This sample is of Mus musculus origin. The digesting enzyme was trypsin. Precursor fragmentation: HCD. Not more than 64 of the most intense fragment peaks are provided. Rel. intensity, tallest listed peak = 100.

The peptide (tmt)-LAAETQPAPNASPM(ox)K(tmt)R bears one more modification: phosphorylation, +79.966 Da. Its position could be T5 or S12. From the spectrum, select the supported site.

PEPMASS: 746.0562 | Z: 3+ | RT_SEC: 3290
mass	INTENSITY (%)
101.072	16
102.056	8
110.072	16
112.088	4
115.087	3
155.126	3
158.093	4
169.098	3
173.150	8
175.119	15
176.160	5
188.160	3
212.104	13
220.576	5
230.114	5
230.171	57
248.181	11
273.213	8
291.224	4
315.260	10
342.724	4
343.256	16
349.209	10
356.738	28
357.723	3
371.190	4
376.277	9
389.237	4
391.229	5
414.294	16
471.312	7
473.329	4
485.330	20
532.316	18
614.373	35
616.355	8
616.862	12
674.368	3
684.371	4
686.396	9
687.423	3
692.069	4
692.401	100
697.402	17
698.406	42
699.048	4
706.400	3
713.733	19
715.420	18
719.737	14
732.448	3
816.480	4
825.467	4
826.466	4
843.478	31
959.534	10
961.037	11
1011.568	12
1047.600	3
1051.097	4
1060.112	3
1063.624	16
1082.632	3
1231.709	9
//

b5 at 715.420, b6 at 843.478 and b8 at 1011.568: consistent with S12, not with T5. The site is S12: (tmt)-LAAETQPAPNAS(ph)PM(ox)K(tmt)R.

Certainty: 0.99
Fragment assignments: imm. Q = 101.072; imm. E = 102.056; imm. R-NH3 = 112.088; y1-NH3 = 158.093; y1 = 175.119; whole tag = 230.171; a1 = 315.260; b1 = 343.256; b2 = 414.294; b3 = 485.330; b4 = 614.373; a5 = 687.423; b5 = 715.420; b6-H2O = 825.467; b6-H2O 13C = 826.466; b6 = 843.478; b8 = 1011.568